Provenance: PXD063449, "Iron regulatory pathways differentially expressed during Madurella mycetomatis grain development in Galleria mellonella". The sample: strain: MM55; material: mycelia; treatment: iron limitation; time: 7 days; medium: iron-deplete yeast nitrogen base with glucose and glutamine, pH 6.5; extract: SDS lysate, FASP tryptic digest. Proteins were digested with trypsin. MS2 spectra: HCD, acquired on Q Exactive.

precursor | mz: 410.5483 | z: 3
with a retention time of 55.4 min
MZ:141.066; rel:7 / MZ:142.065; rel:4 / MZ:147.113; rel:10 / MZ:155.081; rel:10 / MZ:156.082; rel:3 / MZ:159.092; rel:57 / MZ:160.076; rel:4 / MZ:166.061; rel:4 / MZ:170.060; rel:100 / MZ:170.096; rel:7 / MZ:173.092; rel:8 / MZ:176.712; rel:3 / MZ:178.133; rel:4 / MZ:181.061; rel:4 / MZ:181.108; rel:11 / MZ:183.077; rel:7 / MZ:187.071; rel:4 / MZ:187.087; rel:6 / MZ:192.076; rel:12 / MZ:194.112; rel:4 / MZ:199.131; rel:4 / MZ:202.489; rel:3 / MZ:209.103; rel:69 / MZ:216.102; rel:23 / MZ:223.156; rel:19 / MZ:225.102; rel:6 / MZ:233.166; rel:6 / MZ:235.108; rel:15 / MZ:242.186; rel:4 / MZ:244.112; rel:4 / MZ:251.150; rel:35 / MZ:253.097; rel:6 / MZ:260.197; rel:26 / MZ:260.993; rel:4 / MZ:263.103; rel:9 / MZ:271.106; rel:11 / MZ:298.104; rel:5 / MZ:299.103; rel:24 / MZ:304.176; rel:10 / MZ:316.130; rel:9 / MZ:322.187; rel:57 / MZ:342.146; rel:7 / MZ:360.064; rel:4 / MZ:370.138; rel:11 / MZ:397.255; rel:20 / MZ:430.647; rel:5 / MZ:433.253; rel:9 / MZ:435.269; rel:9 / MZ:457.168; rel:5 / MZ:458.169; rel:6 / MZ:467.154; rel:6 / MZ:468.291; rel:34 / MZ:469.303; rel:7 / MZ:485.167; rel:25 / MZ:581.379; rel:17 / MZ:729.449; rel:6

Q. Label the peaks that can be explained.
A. y1 147.11; y2 260.20; y3 397.26; y3 2+ 199.13; y4 468.29; y5 581.38; b2 316.13; y2-H2O 242.19; internal LAH 322.19; internal LAHL 435.27; imm(W) 159.09

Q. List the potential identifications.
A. WEADFLAHLK
Chance of being right: 99%

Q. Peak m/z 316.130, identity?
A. The ion b2 gives the peak at m/z 316.130; it corresponds to the first 2 residues (WE), charge 1+.

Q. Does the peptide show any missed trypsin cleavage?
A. There are none.